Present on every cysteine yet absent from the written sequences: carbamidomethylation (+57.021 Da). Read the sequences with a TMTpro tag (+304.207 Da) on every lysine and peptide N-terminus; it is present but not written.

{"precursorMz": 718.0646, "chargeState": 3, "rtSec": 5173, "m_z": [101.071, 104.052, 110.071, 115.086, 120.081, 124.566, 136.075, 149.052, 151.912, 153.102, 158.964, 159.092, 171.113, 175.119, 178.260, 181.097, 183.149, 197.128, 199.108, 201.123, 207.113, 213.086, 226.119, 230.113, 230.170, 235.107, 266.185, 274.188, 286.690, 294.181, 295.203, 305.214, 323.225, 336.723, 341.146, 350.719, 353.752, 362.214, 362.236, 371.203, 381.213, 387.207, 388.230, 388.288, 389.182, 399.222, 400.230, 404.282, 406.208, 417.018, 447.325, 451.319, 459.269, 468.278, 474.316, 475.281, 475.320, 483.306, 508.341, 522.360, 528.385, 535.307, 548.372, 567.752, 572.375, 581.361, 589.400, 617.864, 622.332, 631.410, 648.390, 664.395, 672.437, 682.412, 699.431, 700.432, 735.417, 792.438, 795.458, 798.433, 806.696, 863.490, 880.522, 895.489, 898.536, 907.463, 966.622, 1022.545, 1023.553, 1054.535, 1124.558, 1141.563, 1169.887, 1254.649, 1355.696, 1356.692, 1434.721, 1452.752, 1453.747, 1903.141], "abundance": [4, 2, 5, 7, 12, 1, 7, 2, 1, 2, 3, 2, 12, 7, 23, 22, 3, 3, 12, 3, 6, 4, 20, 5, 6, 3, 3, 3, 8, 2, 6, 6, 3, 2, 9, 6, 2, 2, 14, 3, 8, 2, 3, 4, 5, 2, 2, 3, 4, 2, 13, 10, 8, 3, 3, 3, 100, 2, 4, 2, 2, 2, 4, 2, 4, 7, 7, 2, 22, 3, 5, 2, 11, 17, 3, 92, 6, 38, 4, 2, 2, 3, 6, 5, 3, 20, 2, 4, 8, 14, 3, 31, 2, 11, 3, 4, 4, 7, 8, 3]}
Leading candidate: GLPQPTISFDGIYANVR (secure, 99%)
Modified residues: only the fixed ones; Formula: C92[13C]7H155N23[15N]2O28; Matched intensity: 67%; Cleavages seen: 16 of 16; Protein match: Ataxin-2 (Atxn2, O70305); Location: 221-237; Residues the ladder does not order: none
Ion assignments: [(175.12, "y1"), (274.19, "y2"), (388.23, "y3"), (459.27, "y4"), (622.33, "y5"), (735.42, "y6"), (792.44, "y7"), (907.46, "y8"), (1054.54, "y9"), (1141.56, "y10"), (1254.65, "y11"), (1355.70, "y12"), (1452.75, "y13"), (362.24, "b1"), (475.32, "b2"), (572.38, "b3"), (700.43, "b4"), (898.54, "b6"), (371.20, "y3-17"), (880.52, "b6-18"), (447.33, "a2"), (672.44, "a4"), (171.11, "internal-GI"), (181.10, "internal-PT-18"), (199.11, "internal-PT"), (201.12, "internal-IS"), (207.11, "internal-SF-28"), (226.12, "internal-PQ"), (235.11, "internal-SF"), (399.22, "internal-PTIS"), (101.07, "immonium Q"), (120.08, "immonium F"), (136.08, "immonium Y"), (305.21, "cleaved tag"), (1356.69, "y12 13C"), (1453.75, "y13 13C")]

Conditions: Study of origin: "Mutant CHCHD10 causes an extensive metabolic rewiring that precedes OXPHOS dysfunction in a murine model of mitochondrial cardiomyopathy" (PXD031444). Biological source: Mus musculus. Sample details: material: heart. Digested with trypsin. Acquisition: HCD on Orbitrap Fusion Lumos.